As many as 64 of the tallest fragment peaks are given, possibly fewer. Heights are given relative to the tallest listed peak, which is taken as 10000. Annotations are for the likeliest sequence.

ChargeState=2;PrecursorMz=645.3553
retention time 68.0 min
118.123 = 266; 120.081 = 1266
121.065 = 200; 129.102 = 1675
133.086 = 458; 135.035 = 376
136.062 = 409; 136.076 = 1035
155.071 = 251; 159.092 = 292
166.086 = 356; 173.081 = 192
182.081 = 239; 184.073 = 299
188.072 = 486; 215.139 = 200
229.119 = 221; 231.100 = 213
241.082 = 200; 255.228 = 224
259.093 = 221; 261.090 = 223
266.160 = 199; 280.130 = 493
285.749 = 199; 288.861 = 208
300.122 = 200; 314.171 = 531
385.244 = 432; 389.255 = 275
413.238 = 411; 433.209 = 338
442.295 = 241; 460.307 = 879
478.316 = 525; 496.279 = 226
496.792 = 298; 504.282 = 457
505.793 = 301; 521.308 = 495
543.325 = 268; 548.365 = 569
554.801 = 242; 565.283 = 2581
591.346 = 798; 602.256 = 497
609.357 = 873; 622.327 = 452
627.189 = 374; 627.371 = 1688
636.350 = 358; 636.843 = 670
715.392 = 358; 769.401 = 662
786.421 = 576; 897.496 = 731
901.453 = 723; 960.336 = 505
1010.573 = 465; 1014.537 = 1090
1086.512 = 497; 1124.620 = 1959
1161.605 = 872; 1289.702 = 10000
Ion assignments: 120.081 = immonium F | 166.086 = y1 | 280.130 = y2 | 389.255 = b3 | 496.792 = b9-H2O 2+ | 504.282 = b4 | 505.793 = b9 2+ | 521.308 = y4 | 636.350 = prec-H2O 2+ | 636.843 = prec-NH3 2+ | 715.392 = y6 | 769.401 = b7 | 786.421 = y7 | 897.496 = b8 | 901.453 = y8 | 1010.573 = b9 | 1014.537 = y9 | 1124.620 = b10 | 1161.605 = y10 | 1289.702 = prec
Top hit: KFLDAGHKLNF (0.99)
Formula: C61H92N16O15
Calculated monoisotopic mass: 1288.6928 Da
Mass error: +2.5 ppm
Bonds covered: 9 of 10
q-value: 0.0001
Source protein: Protein disulfide-isomerase A3 (PDIA3, P30101)
Species: Homo sapiens
Residues the ladder does not order: G6-H7

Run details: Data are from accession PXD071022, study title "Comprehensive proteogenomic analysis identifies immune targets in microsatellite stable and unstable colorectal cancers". The sample was prepared from Homo sapiens. Recorded for this sample: material: primary tumor tissue (sigmoid colon); clinical group: colon adenocarcinoma; extract: HLA class I peptides (W6/32 immunoprecipitation). The peptides were not produced by a protease digestion step. MS/MS acquired on Orbitrap Ascend.